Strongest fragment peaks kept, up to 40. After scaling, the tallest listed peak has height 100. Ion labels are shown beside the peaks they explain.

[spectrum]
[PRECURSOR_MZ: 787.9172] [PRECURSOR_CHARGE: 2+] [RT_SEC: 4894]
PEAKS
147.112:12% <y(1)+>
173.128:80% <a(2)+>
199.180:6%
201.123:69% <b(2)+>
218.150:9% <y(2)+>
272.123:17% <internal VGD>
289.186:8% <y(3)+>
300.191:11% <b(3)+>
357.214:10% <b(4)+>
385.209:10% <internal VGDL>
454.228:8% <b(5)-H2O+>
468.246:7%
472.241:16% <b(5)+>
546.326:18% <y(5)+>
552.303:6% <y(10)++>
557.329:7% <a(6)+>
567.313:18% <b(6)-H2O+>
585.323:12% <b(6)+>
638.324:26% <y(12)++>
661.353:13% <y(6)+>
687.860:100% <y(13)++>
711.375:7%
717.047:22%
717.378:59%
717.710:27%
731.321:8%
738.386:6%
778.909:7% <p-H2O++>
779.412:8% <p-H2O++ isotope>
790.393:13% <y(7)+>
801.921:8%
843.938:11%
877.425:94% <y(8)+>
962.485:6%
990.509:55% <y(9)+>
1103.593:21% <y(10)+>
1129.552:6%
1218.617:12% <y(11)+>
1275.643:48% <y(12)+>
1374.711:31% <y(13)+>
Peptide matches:
1. TVVGDLISEDKEAAK [near certain]
Molecular formula: C67H115N17O26 | Monoisotopic mass: 1573.8199 Da | Precursor error: -0.0 ppm | Intensity explained: 81% | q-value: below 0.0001 | Precursor neutral mass: 1573.820 Da | Stretches of unproven order: T1-V2, K11-E12

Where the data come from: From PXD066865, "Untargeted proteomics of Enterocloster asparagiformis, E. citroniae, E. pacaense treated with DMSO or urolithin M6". Sample details: material: cell lysate; treatment: vehicle (DMSO); time: 4 h. Peptides were produced with trypsin as the protease. The experiment used Orbitrap Fusion as its mass spectrometer.